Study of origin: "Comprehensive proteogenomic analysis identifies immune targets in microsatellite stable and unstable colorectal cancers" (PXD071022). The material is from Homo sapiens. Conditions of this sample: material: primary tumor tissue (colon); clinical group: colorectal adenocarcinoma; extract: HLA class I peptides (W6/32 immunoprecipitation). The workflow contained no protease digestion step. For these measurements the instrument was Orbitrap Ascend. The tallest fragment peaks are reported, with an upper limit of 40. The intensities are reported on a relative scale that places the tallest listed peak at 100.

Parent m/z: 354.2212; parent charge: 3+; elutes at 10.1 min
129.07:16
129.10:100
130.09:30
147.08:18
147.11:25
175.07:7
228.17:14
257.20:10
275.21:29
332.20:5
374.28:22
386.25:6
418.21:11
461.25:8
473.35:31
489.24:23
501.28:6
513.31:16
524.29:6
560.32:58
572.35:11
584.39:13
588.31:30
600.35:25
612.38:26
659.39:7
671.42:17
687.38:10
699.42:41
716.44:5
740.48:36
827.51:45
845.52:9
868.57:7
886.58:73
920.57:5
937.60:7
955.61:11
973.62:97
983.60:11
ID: SSSRAVVVKK
Estimated probability: 99%
Calculated monoisotopic mass: 1059.6400 Da
Precursor mass error: +1.6 ppm
Cleavages seen: 8 of 9
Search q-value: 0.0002
Precursor neutral mass: 1059.642 Da
Explained peaks: 147.11 y(1), 275.21 y(2), 374.28 y(3), 473.35 y(4), 886.58 y(8), 973.62 y(9), 175.07 b(2), 418.21 b(4), 489.24 b(5), 588.31 b(6), 687.38 b(7), 129.10 y(1)-H2O, 130.09 y(1)-NH3, 257.20 y(2)-H2O, 868.57 y(8)-H2O, 955.61 y(9)-H2O, 147.08 a(2), 461.25 a(5), 560.32 a(6), 659.39 a(7), 228.17 int(VK)